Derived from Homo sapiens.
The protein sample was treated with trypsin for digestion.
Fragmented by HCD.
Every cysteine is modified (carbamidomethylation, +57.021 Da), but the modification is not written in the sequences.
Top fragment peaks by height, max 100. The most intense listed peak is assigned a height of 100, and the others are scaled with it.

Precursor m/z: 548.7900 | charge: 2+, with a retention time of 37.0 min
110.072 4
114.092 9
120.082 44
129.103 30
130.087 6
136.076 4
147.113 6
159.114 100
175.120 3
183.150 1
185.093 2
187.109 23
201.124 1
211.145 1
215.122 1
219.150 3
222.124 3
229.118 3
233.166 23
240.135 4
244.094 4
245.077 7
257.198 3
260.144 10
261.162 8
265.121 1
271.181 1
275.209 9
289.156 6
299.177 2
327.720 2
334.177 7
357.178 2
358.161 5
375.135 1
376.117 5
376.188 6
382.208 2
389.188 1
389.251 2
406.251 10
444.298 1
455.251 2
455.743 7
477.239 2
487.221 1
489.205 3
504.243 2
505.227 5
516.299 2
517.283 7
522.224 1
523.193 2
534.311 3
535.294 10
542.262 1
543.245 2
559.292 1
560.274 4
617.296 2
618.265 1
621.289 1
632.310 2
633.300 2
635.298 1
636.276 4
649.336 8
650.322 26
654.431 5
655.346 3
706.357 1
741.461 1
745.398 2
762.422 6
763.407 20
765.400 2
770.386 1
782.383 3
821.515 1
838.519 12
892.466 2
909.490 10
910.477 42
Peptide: SVFLDQ[+0.9840]MKK
Probability: 99%
Modified residues: deamidation on Q6
Matched intensity: 74%
Backbone bonds with an ion: 7 of 8
Protein match: eIF5-mimic protein 1 (BZW2, Q9Y6E2)
Protein positions: 392-400
Precursor neutral mass: 1095.565 Da
Order taken from the database: S1-V2
Ion assignments:
m/z 147.113: y1
m/z 275.209: y2
m/z 406.251: y3
m/z 535.294: y4
m/z 650.322: y5
m/z 763.407: y6
m/z 382.208: y6++
m/z 910.477: y7
m/z 455.743: y7++
m/z 187.109: b2
m/z 334.177: b3
m/z 129.103: y1-H2O
m/z 130.087: y1-NH3
m/z 257.198: y2-H2O
m/z 517.283: y4-H2O
m/z 632.310: y5-H2O
m/z 633.300: y5-NH3
m/z 745.398: y6-H2O
m/z 892.466: y7-H2O
m/z 159.114: a2
m/z 201.124: int LD-CO
m/z 229.118: int LD
m/z 233.166: int FL-CO
m/z 245.077: int DQ[+0.9840]
m/z 260.144: int MK
m/z 261.162: int FL
m/z 358.161: int LDQ[+0.9840]
m/z 376.117: int DQ[+0.9840]M
m/z 376.188: int FLD
m/z 389.188: int Q[+0.9840]MK
m/z 489.205: int LDQ[+0.9840]M
m/z 120.082: Imm-F